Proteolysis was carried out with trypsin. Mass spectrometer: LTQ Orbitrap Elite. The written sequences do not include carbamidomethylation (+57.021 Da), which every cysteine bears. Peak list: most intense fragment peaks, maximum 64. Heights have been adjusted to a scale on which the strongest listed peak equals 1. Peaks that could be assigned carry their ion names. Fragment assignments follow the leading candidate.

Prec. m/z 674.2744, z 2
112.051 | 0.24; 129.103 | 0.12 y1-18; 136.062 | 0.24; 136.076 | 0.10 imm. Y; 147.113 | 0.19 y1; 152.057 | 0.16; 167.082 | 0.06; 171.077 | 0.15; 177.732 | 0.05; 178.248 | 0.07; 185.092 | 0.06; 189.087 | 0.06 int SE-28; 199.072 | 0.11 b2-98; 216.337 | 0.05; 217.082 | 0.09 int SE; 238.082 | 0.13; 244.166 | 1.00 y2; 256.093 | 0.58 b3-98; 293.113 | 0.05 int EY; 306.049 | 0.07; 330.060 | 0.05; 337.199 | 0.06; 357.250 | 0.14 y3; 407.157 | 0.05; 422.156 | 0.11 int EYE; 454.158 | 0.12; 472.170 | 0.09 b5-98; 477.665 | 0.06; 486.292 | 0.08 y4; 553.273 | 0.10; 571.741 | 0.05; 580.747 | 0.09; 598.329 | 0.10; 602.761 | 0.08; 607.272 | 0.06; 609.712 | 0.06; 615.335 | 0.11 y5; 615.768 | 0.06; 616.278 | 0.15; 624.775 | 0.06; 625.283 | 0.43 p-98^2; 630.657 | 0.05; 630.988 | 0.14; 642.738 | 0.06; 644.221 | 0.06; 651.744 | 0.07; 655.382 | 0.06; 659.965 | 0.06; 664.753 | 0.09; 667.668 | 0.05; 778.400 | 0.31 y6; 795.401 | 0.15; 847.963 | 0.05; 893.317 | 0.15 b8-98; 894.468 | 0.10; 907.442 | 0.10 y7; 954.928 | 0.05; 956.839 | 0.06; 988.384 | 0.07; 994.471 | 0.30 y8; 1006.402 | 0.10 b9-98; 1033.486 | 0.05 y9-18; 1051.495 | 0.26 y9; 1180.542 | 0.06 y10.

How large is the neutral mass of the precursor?
Neutral mass: 1346.534 Da; formula: (m/z − 1.00728) × 2.

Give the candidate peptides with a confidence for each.
* S[+79.9663]EGSEYEEIPK (very likely)
* S[+79.9663]EGSEYEELPK (long shot)